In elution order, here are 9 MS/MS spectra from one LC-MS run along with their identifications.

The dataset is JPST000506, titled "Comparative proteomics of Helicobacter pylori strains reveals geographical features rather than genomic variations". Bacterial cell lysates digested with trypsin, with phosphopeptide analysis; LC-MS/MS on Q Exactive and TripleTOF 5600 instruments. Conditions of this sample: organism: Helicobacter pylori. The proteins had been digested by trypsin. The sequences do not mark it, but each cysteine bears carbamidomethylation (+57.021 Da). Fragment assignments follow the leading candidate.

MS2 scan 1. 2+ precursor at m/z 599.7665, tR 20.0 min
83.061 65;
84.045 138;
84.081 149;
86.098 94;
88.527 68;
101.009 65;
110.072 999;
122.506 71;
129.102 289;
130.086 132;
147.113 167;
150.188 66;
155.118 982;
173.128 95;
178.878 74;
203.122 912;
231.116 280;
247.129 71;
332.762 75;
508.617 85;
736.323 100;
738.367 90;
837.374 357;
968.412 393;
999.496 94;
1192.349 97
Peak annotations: 147.113 (y1 +K), 736.323 (y6), 837.374 (y7 +T), 968.412 (y8 +M), 231.116 (b2 +VM), 129.102 (y1-H2O), 130.086 (y1-NH3), 203.122 (a2), 84.081 (K-NH3 immonium), 86.098 (L/I immonium)
Leading candidate: VMMTNCDSIK
Assignment confidence: 0.90
Other possibilities: none
Mass error: -0.6 ppm; Bond coverage: 4 of 9; Precursor neutral mass: 1197.518 Da

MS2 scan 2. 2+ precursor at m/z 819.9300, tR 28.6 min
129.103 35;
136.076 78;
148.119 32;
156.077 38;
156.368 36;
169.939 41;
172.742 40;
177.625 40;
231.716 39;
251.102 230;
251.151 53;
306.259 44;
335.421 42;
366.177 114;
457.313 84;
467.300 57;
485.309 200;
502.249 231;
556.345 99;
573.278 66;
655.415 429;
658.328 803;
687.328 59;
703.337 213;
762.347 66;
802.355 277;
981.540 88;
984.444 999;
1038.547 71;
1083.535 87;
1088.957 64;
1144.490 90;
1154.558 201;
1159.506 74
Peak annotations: 658.328 (y6), 984.444 (y9 +PND), 1154.558 (y11 +AV), 485.309 (b5), 556.345 (b6 +A), 655.415 (b7 +V), 981.540 (b10 +PND), 467.300 (b5-H2O), 457.313 (a5)
Leading candidate: KGSVIAVPNDPSNQGR
Assignment confidence: 0.90
Other possibilities: none
Mass error: -1.9 ppm; Bond coverage: 4 of 15; Precursor neutral mass: 1637.845 Da

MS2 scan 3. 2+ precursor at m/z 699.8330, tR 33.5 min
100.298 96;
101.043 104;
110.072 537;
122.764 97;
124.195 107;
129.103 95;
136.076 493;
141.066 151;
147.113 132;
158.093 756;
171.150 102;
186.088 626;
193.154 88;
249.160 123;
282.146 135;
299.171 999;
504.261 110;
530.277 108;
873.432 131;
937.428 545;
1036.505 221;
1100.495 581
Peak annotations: 147.113 (y1 +K), 504.261 (y4 +EEV), 937.428 (y8), 1100.495 (y9 +Y), 186.088 (b2 +NA), 299.171 (b3 +L), 129.103 (y1-H2O), 873.432 (y8-CH4SO), 282.146 (b3-NH3), 158.093 (a2), 136.076 (Y immonium)
Leading candidate: NALYSM[Oxidation]QAEEVK
Assignment confidence: 0.90
Other possibilities: none
Mass error: +1.3 ppm; Bond coverage: 5 of 11; Source protein: Trigger factor (tig, P56420); Precursor neutral mass: 1397.651 Da

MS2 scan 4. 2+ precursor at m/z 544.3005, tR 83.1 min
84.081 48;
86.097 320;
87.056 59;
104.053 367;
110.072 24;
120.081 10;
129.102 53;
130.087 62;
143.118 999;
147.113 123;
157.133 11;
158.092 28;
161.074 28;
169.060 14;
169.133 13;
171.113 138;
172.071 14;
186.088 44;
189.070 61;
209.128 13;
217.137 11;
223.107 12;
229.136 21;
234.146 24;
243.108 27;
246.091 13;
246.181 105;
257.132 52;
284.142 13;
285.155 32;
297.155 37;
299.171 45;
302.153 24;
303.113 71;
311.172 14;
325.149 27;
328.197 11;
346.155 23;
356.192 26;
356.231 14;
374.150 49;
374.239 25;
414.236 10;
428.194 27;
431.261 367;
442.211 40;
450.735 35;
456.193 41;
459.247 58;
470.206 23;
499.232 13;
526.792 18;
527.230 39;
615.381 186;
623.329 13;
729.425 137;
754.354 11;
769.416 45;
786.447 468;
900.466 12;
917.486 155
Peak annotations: 147.113 (y1 +K), 246.181 (y2 +V), 374.239 (y3 +Q), 431.261 (y4 +G), 615.381 (y6 +AI), 729.425 (y7 +N), 786.447 (y8 +G), 917.486 (y9 +M), 459.247 (y9++), 171.113 (b2 +GI), 302.153 (b3 +M), 129.102 (y1-H2O), 130.087 (y1-NH3), 356.231 (y3-H2O), 414.236 (y4-NH3), 769.416 (y8-NH3), 900.466 (y9-NH3), 450.735 (y9-NH3++), 284.142 (b3-H2O), 456.193 (b5-NH3), 527.230 (b6-NH3), 143.118 (a2), 158.092 (NA-CO internal), 161.074 (MG-CO internal), 172.071 (GN internal), 186.088 (NA internal), 189.070 (MG internal), 243.108 (GNA internal), 285.155 (GQV internal), 299.171 (NAI internal), 303.113 (MGN internal), 356.192 (GNAI internal), 374.150 (MGNA internal), 84.081 (K-NH3 immonium), 86.097 (L/I immonium), 87.056 (N immonium), 104.053 (M immonium)
Leading candidate: GIMGNAIGQVK
Assignment confidence: 0.99
Other possibilities: none
Mass error: +0.8 ppm; Bond coverage: 8 of 10; Precursor neutral mass: 1086.586 Da

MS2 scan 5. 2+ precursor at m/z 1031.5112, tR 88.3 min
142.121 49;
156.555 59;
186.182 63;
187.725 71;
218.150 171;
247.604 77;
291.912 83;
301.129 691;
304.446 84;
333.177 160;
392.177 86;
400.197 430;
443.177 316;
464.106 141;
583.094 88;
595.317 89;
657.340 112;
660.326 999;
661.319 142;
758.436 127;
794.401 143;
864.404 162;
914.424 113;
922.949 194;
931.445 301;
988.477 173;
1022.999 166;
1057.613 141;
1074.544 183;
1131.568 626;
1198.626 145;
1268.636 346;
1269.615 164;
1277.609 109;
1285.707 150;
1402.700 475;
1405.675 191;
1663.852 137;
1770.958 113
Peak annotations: 218.150 (y2 +AK), 333.177 (y3 +D), 660.326 (y6 +PTE), 864.404 (y8 +GF), 1074.544 (y10 +PI), 1131.568 (y11 +G), 1268.636 (y12 +H), 1405.675 (y13 +H), 301.129 (b2 +YH), 400.197 (b3 +V), 657.340 (b6 +SGL), 794.401 (b7 +H), 931.445 (b8 +H), 988.477 (b9 +G), 1198.626 (b11 +PI), 1402.700 (b13 +GF), 922.949 (b17++), 1022.999 (precursor-NH3++), 443.177 (PTED internal)
Leading candidate: YHVSGLHHGPIGFPTEDAK
Assignment confidence: 0.99
Other possibilities: none
Mass error: +0.5 ppm; Bond coverage: 10 of 18; Precursor neutral mass: 2061.008 Da

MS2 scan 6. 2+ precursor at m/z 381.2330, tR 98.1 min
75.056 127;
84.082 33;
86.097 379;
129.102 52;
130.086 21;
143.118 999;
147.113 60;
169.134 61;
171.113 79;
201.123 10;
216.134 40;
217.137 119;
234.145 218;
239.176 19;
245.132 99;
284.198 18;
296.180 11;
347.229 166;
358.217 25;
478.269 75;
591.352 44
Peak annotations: 147.113 (y1 +K), 234.145 (y2 +S), 347.229 (y3 +L), 478.269 (y4 +M), 591.352 (y5 +L), 296.180 (y5++), 171.113 (b2 +GI), 284.198 (b3 +L), 129.102 (y1-H2O), 130.086 (y1-NH3), 216.134 (y2-H2O), 143.118 (a2), 201.123 (LS internal), 217.137 (LM-CO internal), 245.132 (LM internal), 358.217 (ILM internal), 84.082 (K-NH3 immonium), 86.097 (L/I immonium)
Leading candidate: GILMLSK
Assignment confidence: 0.99
Other possibilities: none
Mass error: -0.3 ppm; Bond coverage: 5 of 6; Source protein: Large ribosomal subunit protein bL25 (rplY, P56078); Precursor neutral mass: 760.451 Da

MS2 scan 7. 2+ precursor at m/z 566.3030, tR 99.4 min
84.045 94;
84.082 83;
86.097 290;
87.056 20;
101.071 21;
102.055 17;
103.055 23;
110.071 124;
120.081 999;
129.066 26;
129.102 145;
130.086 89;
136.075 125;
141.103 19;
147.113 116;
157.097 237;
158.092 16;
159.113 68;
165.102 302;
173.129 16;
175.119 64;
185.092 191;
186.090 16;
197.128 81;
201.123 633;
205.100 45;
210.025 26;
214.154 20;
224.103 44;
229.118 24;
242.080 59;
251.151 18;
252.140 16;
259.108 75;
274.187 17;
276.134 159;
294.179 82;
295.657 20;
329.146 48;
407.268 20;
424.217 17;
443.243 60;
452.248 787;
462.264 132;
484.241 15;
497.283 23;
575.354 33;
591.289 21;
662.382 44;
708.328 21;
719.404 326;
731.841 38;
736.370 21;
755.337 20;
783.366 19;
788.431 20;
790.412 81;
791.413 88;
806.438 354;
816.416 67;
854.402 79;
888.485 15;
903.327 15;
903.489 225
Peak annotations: 175.119 (y1 +R), 462.264 (y4 +SLS), 575.354 (y5 +L), 662.382 (y6 +S), 719.404 (y7 +G), 806.438 (y8 +S), 903.489 (y9 +P), 452.248 (y9++), 229.118 (b2 +DI), 158.092 (y1-NH3), 788.431 (y8-H2O), 443.243 (y9-H2O++), 201.123 (a2), 157.097 (PS-CO internal), 185.092 (PS internal), 329.146 (PSGS internal), 86.097 (L/I immonium)
Leading candidate: DIPSGSLSLSR
Assignment confidence: 0.99
Other possibilities: none
Mass error: -1.5 ppm; Bond coverage: 7 of 10; Source protein: Bifunctional protein GlmU (glmU, O25393); Precursor neutral mass: 1130.591 Da

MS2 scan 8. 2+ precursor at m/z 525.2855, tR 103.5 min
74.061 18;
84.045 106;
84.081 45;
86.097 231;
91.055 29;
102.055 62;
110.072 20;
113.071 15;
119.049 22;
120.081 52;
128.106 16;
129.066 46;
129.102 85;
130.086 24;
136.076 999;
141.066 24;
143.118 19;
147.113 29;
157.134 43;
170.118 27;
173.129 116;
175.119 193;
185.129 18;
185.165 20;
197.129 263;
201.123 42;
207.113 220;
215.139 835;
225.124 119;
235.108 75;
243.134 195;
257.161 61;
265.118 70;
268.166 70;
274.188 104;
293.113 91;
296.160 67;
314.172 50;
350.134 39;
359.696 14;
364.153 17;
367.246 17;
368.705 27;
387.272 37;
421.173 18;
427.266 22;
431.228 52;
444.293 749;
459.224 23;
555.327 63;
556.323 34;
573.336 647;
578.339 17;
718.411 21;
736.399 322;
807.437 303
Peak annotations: 175.119 (y1 +R), 274.188 (y2 +V), 387.272 (y3 +I), 444.293 (y4 +G), 573.336 (y5 +E), 736.399 (y6 +Y), 368.705 (y6++), 807.437 (y7 +A), 243.134 (b2 +EL), 314.172 (b3 +A), 257.161 (y2-NH3), 427.266 (y4-NH3), 555.327 (y5-H2O), 359.696 (y6-H2O++), 225.124 (b2-H2O), 296.160 (b3-H2O), 459.224 (b4-H2O), 102.055 (a1), 215.139 (a2), 157.134 (LA-CO internal), 185.129 (LA internal), 207.113 (AY-CO internal), 235.108 (AY internal), 265.118 (YE-CO internal), 293.113 (YE internal), 350.134 (YEG internal), 364.153 (AYE internal), 421.173 (AYEG internal), 84.045 (E-H2O immonium), 86.097 (L/I immonium), 136.076 (Y immonium)
Leading candidate: ELAYEGIVR
Assignment confidence: 0.99
Other possibilities: none
Mass error: +1.1 ppm; Bond coverage: 7 of 8; Precursor neutral mass: 1048.556 Da

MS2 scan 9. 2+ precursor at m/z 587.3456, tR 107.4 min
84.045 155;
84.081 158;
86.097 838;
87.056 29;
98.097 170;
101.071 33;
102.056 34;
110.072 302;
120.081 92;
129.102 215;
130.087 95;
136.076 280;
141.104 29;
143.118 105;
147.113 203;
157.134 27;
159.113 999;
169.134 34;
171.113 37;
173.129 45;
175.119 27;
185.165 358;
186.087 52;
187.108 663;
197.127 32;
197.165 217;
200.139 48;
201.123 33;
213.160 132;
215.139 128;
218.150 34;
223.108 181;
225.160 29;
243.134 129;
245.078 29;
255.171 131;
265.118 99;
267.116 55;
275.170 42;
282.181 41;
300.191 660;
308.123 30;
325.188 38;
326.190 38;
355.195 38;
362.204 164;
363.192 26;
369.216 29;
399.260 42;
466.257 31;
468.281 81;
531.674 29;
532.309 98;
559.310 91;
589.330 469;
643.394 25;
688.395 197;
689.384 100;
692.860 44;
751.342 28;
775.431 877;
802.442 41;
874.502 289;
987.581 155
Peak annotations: 147.113 (y1 +K), 218.150 (y2 +A), 275.170 (y3 +G), 362.204 (y4 +S), 532.309 (y6 +GI), 589.330 (y7 +G), 688.395 (y8 +V), 775.431 (y9 +S), 874.502 (y10 +V), 987.581 (y11 +L), 187.108 (b2 +SV), 300.191 (b3 +L), 399.260 (b4 +V), 129.102 (y1-H2O), 130.087 (y1-NH3), 200.139 (y2-H2O), 201.123 (y2-NH3), 282.181 (b3-H2O), 468.281 (b5-H2O), 159.113 (a2), 143.118 (GI-CO internal), 171.113 (GI internal), 185.165 (VL-CO internal), 213.160 (VL internal), 84.081 (K-NH3 immonium), 86.097 (L/I immonium)
Leading candidate: SVLVSVGGISGAK
Assignment confidence: 0.99
Other possibilities: none
Mass error: +0.1 ppm; Bond coverage: 10 of 12; Source protein: Dihydroorotate dehydrogenase (quinone) (pyrD, A0AAE7TSE7); Precursor neutral mass: 1172.677 Da